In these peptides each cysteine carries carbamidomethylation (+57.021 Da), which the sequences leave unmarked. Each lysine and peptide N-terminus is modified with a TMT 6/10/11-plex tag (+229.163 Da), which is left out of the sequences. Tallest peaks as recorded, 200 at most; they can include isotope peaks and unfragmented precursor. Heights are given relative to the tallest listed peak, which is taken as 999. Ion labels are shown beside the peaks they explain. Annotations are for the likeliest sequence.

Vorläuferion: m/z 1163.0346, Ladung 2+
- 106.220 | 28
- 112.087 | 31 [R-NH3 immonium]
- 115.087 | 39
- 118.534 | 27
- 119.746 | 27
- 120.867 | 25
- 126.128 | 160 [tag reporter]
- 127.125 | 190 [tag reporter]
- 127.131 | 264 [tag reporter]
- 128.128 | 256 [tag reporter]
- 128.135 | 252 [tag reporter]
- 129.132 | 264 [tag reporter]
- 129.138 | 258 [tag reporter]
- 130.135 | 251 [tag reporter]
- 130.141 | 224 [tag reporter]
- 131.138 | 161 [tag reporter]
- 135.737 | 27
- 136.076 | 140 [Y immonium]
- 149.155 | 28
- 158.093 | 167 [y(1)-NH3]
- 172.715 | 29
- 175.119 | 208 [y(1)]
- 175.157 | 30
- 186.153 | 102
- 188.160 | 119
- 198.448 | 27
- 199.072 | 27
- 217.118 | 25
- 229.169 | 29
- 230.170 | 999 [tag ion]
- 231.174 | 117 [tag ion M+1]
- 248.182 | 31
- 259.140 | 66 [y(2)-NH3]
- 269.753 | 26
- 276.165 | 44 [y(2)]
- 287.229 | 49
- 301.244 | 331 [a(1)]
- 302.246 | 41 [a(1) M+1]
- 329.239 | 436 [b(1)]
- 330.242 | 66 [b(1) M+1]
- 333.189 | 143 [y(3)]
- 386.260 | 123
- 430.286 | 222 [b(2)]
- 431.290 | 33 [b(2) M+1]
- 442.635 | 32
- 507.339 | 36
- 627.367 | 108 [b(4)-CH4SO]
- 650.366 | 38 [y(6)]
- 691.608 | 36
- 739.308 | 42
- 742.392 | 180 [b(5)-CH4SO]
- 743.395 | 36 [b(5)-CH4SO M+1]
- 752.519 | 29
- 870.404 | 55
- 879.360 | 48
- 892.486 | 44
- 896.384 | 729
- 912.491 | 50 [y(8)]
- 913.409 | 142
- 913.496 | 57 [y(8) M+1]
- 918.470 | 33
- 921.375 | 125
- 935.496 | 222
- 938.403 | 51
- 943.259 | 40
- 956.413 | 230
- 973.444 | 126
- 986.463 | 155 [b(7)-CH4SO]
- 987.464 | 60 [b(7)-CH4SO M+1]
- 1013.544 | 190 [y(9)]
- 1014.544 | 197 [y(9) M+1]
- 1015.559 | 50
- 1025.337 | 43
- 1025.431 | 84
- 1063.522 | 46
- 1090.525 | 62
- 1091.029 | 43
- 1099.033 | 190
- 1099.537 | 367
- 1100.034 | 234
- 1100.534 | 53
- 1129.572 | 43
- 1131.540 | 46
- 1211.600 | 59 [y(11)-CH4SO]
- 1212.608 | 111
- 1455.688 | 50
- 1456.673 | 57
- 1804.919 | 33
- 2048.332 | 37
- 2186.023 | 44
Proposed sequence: VTM(+15.99)NDEDM(+15.99)DTYVFAVGTR (good)
Monoisotopic mass: 2324.0504 Da
Error: +1.8 ppm
Intensity explained: 59%
Bond coverage: 8 of 17
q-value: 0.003
Source protein: PAT complex subunit CCDC47 (Ccdc47, Q9D024)
Stretches of unproven order: M3-D9, Y11-V12, F13-V15

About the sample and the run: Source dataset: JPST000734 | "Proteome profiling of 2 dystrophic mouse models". Sample source (organism): Mus musculus. The sample: strain: C57BL/6 background; material: tibialis anterior muscle; health: mixed: healthy and Duchenne muscular dystrophy models; time: 80 weeks of age; multiplexed genotypes: wild type, mdx, mdx52 (3 mice each); fraction: IEF fraction 08. Cleavage enzyme: trypsin. The peptide ions were fragmented by HCD; the mass spectrometer was Q Exactive.